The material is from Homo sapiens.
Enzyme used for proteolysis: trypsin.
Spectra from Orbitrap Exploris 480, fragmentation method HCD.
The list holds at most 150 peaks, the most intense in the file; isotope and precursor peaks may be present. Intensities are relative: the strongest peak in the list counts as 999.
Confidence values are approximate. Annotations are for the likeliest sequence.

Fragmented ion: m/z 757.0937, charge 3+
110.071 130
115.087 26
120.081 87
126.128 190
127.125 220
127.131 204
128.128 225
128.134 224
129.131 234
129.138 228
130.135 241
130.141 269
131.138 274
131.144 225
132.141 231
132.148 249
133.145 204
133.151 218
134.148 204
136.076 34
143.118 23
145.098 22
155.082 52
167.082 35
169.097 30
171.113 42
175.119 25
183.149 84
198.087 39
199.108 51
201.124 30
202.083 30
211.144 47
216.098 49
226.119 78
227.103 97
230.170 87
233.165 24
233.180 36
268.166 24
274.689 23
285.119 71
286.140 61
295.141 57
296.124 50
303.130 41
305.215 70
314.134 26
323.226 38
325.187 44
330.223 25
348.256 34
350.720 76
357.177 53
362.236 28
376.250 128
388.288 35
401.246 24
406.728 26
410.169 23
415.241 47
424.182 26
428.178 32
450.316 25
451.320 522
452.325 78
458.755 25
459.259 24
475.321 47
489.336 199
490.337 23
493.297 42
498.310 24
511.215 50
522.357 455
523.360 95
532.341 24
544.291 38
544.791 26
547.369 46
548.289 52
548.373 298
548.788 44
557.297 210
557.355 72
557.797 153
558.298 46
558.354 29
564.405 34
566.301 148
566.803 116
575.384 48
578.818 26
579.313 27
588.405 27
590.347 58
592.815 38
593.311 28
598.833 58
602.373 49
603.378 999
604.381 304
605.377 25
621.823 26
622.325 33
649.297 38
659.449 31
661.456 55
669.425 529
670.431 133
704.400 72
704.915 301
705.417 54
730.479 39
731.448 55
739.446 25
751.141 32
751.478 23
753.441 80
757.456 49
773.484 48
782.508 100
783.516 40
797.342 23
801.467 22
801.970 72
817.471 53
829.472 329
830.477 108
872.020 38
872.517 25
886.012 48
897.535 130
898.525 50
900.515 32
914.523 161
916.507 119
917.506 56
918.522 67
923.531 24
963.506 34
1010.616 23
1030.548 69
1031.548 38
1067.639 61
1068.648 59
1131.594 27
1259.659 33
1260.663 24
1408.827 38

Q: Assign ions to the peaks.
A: y1 451.32; y2 522.36; y3 669.43; y4 782.51; y5 897.54; y6 1010.62; y7 1067.64; b1 376.25; b2 489.34; b3 603.38; b5 829.47; b6 916.51; b7 1030.55; b8 1131.59; b10 1259.66; a1 348.26; a3 575.38; internal GL-CO 143.12; internal GL 171.11; internal NT-H2O 198.09; internal PE-CO 199.11; internal SN 202.08; internal NT 216.10; internal PE 227.10; internal SNT-H2O 285.12; internal GLD 286.14; internal PES-H2O 296.12; internal SNT 303.13; internal PES 314.13; internal LNP 325.19; internal AGLD 357.18; internal NPES 428.18; F immonium 120.08; whole tag 305.22; reporter ion 126.13; reporter ion 127.13; reporter ion 127.13; reporter ion 128.13; reporter ion 128.13; reporter ion 129.13; reporter ion 129.14; reporter ion 130.14; reporter ion 130.14; reporter ion 131.14; reporter ion 131.14; reporter ion 132.14; reporter ion 132.15; reporter ion 133.15; reporter ion 133.15; reporter ion 134.15; y1 13C 452.33; b2 13C 490.34; y2 13C 523.36; b3 13C 604.38; y3 13C 670.43; y4 13C 783.52; b5 13C 830.48; b6 13C 917.51; b7 13C 1031.55; y7 13C 1068.65; b10 13C 1260.66

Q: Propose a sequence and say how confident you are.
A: [TMTpro]-ALNPESNTAGLDIFAK[TMTpro]
How sure: very high

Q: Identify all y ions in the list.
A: y1, y2, y3, y4, y5, y6 and y7.

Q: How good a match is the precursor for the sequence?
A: Error in ppm: -0.8 (calculated m/z 757.0943).